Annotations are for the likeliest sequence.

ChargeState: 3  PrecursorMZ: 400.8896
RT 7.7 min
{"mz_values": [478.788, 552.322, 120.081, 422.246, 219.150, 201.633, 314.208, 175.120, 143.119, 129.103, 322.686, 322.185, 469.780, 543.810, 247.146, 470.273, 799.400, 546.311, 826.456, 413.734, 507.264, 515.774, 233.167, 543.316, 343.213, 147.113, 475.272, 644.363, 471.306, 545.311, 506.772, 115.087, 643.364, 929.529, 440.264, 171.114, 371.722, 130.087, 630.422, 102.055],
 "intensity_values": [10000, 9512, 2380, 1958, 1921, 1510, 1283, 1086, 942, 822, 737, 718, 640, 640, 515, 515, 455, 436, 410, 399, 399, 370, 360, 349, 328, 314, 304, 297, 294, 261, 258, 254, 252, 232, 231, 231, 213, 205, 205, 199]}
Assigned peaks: 175.120 = y1 +R, 201.633 = y3^2 +AR, 515.774 = y8^2, 171.114 = b2 +GL, 799.400 = b7, 506.772 = y8-H2O^2, 507.264 = y8-NH3^2, 143.119 = a2, 102.055 = imm. E
Top candidate: GLEIDRDARR
Reliability: 0.85
Modifications: none
Elemental formula: C48H85N19O17
Error: +8.2 ppm
Intensity explained: 13%
Bond coverage: 3 of 9
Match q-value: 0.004
Measured neutral mass: 1199.647 Da
Residues whose order the peaks leave open: G1-L2, E3-D7, A8-R9

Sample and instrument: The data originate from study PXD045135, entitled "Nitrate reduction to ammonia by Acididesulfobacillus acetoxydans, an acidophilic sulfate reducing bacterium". Sample from Acididesulfobacillus acetoxydans. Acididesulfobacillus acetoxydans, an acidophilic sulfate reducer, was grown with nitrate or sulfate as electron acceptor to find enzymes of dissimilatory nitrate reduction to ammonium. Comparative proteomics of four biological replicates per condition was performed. Recorded for this sample: strain: DSM 29876; material: cells; medium: anoxic basal medium with glycerol and yeast extract; time: mid-exponential phase; treatment: sulfate as electron acceptor (20 mM sulfate). The digesting enzyme was trypsin. Instrument: Orbitrap Exploris 480; fragmentation: HCD.